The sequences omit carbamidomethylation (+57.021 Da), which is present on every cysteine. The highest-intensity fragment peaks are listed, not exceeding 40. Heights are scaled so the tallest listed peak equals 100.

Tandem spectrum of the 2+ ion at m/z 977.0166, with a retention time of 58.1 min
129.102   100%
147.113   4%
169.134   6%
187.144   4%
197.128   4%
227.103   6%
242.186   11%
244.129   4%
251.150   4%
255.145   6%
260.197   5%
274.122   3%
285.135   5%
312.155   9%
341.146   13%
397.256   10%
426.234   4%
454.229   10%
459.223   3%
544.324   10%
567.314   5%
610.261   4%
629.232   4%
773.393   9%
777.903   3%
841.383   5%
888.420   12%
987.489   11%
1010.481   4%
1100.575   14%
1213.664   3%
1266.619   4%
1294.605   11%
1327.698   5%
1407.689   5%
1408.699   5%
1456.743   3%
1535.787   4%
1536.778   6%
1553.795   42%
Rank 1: (carb)-DLKPENILVDNDFHIK [highly likely, 90%]
Elemental formula: C87H137N23O28 | Monoisotopic mass: 1952.0003 Da | Explained intensity: 74% | Precursor neutral mass: 1952.019 Da | Order not shown by the fragments: D1-K3, N11-D12
Ions assigned:
y1 +K	147.11
y2 +I	260.20
y3 +H	397.26
y4 +F	544.32
y6 +ND	773.39
y7 +D	888.42
y8 +V	987.49
y9 +L	1100.58
y10 +I	1213.66
y11 +N	1327.70
y12 +E	1456.74
y13 +P	1553.80
y1-H2O	129.10
y2-H2O	242.19
y13-H2O	1535.79
y13-NH3	1536.78
a2	244.13
internal PEN	341.15
internal PENI	454.23
internal PENIL	567.31

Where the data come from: The sample derives from Homo sapiens. Sample conditions: clinical group: histologically normal; time: adult; material: monocytes; extract: basic reversed-phase peptide fractionation; method: basic reversed-phase fractionation, LTQ Orbitrap Elite; fraction: 11. Peptides were generated by digestion with trypsin. The experiment used HCD for fragmentation.